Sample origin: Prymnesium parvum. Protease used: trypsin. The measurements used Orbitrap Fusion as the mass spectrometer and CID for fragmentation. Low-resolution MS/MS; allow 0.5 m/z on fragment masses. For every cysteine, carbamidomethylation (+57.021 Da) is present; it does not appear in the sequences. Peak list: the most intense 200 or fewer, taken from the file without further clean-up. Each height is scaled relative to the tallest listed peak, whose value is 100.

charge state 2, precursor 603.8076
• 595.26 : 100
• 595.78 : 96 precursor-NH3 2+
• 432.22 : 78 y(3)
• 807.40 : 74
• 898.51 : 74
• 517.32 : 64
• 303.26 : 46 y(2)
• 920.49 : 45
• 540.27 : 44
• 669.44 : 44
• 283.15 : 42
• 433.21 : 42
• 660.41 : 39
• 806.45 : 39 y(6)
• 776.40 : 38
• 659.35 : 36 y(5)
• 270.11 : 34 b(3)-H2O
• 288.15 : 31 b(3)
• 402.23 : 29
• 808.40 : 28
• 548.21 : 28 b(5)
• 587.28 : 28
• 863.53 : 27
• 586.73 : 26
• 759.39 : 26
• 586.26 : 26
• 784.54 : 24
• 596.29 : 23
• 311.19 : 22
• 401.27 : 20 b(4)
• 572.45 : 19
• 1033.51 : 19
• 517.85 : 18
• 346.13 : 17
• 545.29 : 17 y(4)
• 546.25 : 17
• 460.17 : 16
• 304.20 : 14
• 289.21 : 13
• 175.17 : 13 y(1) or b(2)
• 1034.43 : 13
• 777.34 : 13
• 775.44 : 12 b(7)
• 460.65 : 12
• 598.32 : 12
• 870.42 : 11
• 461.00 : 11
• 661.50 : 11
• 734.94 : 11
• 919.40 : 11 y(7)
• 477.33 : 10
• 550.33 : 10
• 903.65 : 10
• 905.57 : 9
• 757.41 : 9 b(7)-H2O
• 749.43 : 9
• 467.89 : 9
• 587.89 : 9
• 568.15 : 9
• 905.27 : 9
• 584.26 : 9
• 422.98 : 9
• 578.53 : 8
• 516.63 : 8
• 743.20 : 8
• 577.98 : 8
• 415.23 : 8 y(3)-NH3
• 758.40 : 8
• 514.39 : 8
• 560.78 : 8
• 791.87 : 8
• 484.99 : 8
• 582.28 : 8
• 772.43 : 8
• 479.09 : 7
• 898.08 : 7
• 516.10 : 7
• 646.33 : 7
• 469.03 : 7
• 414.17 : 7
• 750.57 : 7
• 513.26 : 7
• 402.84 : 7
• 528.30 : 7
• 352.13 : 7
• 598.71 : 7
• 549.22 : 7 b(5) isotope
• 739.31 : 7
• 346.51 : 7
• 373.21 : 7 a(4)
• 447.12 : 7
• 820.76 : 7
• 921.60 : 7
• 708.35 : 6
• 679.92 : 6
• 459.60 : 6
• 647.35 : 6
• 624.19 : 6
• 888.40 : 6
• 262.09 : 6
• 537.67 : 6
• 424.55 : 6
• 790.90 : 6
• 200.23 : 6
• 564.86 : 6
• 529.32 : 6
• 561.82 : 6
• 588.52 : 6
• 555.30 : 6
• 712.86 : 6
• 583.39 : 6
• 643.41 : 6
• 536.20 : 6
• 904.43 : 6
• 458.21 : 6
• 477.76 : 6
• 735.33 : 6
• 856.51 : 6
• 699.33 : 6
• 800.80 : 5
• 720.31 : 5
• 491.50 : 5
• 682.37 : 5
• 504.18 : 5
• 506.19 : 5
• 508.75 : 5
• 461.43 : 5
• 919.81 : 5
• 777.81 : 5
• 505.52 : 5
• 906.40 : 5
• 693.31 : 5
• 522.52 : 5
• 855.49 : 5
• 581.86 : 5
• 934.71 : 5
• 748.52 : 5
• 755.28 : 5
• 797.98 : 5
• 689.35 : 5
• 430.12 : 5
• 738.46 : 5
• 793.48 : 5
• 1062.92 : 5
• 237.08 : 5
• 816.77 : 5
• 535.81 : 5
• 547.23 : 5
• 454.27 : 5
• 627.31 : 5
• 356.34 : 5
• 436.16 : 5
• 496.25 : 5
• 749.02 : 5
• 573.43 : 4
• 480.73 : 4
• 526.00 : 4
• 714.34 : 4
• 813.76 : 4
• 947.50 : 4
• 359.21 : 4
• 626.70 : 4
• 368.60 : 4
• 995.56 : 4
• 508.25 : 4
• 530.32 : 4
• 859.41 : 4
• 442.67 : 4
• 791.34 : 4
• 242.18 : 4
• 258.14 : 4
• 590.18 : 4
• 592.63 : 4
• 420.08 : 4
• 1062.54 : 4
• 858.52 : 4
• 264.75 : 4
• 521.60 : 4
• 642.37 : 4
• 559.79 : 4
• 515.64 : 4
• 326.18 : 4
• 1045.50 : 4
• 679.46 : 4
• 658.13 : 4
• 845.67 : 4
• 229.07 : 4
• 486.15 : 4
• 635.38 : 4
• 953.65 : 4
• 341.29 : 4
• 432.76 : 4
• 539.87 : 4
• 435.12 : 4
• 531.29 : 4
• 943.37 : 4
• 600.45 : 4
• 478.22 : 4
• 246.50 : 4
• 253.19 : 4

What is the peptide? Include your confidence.
SSLLM[Oxidation]NLEQR (confidence 99%)